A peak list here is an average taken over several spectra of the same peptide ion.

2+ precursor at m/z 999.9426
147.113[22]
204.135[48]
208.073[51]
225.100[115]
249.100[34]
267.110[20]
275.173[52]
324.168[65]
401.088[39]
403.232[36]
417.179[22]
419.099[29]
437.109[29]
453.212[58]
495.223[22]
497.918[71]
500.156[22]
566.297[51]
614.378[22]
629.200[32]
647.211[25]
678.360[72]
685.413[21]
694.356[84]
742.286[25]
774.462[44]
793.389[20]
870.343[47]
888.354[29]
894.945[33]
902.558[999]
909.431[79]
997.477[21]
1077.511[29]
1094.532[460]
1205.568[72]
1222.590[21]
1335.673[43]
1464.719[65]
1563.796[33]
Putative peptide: MS[Phospho]HVELQPGFDFQQAGK
Certainty: 0.99
Other contenders: none in contention
Calculated mass: 1997.8707 Da | Explained intensity: 33% | Backbone bonds with an ion: 12 of 16 | Species: Escherichia coli
Identified fragments:
147.113[22] (y1)
204.135[48] (y2)
208.073[51] (none)
225.100[115] (none)
249.100[34] (none)
267.110[20] (none)
275.173[52] (y3)
324.168[65] (none)
401.088[39] (none)
403.232[36] (y4)
417.179[22] (internal PGFD)
419.099[29] (none)
437.109[29] (none)
453.212[58] (none)
495.223[22] (none)
497.918[71] (none)
500.156[22] (none)
566.297[51] (none)
614.378[22] (none)
629.200[32] (none)
647.211[25] (none)
678.360[72] (y6)
685.413[21] (none)
694.356[84] (none)
742.286[25] (none)
774.462[44] (none)
793.389[20] (y7)
870.343[47] (none)
888.354[29] (none)
894.945[33] (none)
902.558[999] (none)
909.431[79] (none)
997.477[21] (y9)
1077.511[29] (y10-NH3)
1094.532[460] (y10)
1205.568[72] (y11-NH3)
1222.590[21] (y11)
1335.673[43] (y12)
1464.719[65] (y13)
1563.796[33] (y14)

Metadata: The sample originates from Escherichia coli. The fragments were produced by HCD.